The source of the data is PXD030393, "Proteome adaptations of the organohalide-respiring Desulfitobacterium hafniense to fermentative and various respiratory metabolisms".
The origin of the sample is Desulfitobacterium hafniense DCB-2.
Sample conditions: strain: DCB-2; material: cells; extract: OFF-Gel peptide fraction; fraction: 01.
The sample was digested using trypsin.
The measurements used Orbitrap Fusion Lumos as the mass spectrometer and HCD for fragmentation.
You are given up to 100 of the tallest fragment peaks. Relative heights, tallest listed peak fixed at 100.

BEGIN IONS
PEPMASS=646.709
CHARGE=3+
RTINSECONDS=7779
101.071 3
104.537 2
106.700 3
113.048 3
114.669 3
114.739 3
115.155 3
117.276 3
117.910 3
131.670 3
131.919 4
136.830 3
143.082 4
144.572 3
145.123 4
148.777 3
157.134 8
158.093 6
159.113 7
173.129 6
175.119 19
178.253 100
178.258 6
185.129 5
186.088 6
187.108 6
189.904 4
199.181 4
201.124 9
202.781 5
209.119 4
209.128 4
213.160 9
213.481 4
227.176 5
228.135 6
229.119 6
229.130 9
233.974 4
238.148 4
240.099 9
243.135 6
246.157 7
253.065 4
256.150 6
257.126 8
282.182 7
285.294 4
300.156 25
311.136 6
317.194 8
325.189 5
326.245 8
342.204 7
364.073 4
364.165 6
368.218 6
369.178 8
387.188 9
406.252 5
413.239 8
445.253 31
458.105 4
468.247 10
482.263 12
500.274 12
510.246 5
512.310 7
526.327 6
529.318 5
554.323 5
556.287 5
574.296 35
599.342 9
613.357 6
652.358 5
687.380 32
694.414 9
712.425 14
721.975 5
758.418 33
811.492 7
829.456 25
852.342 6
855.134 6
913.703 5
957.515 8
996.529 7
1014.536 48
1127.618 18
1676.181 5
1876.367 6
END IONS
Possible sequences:
1. VSLADLIVLGGAAAIEQAAR [almost certain]
Modifications: none | Molecular formula: C85H148N24O27 | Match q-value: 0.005 | Source protein: Catalase-peroxidase (katG, Q24YU1) | Residues: 527-546 | Protein's organism: Desulfitobacterium hafniense | Observed mass: 1937.105 Da | Residues whose order the peaks leave open: V1-S2, L3-L6, G11-A12
Peak annotations: y1 +R 175.12; y2 +A 246.16; y3 +A 317.19; y4 +Q 445.25; y5 +E 574.30; y6 +I 687.38; y7 +A 758.42; y8 +A 829.46; y10 +GA 957.52; y11 +G 1014.54; y12 +L 1127.62; b2 +VS 187.11; b6 599.34; b7 +I 712.43; b8 +V 811.49; y1-NH3 158.09; y2-NH3 229.13; y5-H2O 556.29; y11-H2O 996.53; b3-H2O 282.18; b5-H2O 468.25; b7-H2O 694.41; a2 159.11; internal AA 143.08; internal LA-CO 157.13; internal SL-CO 173.13; internal LA 185.13; internal GGA 186.09; internal LI-CO 199.18; internal SL 201.12; internal IV 213.16; internal LI 227.18; internal LGG 228.14; internal DL 229.12; internal IE 243.14; internal GGAA 257.13; internal LAD 300.16; internal LIV 326.25; internal DLI 342.20; internal SLAD 387.19; internal LADL 413.24; immonium Q 101.07